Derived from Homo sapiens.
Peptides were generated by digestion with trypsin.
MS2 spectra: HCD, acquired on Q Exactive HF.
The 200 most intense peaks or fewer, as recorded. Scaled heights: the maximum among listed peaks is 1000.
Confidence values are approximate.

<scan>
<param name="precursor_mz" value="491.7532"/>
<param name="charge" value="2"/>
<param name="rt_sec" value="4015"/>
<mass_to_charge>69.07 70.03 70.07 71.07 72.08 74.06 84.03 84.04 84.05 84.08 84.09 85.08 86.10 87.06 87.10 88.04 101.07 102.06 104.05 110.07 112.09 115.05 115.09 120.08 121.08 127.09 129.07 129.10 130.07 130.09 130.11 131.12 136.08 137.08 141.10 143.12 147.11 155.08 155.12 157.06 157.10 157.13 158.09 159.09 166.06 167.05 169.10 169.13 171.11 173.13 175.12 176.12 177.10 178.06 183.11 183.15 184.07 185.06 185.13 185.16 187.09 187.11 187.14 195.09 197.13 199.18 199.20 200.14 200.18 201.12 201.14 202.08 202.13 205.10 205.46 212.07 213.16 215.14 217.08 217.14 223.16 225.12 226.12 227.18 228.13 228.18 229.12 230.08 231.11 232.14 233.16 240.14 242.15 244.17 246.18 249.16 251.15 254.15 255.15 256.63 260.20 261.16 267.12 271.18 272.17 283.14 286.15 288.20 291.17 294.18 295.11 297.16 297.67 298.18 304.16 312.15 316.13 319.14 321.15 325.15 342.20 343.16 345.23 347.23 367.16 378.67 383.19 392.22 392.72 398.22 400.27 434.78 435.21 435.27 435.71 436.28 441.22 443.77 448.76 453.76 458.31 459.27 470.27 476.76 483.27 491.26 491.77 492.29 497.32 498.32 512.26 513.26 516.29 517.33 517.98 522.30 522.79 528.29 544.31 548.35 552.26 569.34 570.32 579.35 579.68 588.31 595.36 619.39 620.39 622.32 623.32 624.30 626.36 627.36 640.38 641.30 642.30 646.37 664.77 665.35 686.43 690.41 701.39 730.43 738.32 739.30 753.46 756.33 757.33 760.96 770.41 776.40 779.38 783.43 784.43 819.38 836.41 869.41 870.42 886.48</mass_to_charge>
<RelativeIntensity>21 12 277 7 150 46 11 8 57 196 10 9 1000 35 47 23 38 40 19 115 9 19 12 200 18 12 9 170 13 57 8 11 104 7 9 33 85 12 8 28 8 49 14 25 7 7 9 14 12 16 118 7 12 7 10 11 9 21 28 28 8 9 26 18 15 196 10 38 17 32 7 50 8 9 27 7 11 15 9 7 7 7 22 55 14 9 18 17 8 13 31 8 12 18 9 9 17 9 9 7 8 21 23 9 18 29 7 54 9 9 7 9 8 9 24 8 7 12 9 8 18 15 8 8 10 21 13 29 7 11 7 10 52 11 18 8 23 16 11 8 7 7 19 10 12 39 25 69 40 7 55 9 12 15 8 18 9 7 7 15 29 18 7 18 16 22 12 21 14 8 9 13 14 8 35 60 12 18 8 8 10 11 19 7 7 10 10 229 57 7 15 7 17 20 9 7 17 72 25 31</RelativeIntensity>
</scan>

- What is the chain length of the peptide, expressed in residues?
  The peptide has 8 residues.

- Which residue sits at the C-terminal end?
  It is arginine (R).

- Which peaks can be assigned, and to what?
  y1 +R (175.12); y2 +E (304.16); y3 +H (441.22); y4 +A (512.26); y4(2+) (256.63); y5 +E (641.30); y5(2+) (321.15); y6 +D (756.33); y6(2+) (378.67); y7 +L (869.41); y7(2+) (435.21); b2 +IL (227.18); b3 +D (342.20); y1-NH3 (158.09); y2-H2O (286.15); y5-H2O(2+) (312.15); y6-H2O (738.32); y6-NH3 (739.30); a2 (199.18); int LD-CO (201.12); int LD (229.12); imm E-H2O (84.05); imm L/I (86.10); imm D (88.04); imm E (102.06); imm H (110.07); imm R-NH3 (112.09); imm L/I+i (87.10); y1+i (176.12); a2+i (200.18); int LD-CO+i (202.13); b2+i (228.18); y7(2+)+i (435.71); y4+i (513.26); y5+i (642.30); y6+i (757.33); y7+i (870.42)

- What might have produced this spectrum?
  ILDEAHER (prob. 0.90); else IIDEAHER (prob. 0.10)
I/L variants: identical fragment masses.

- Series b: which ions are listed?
  b2 and b3.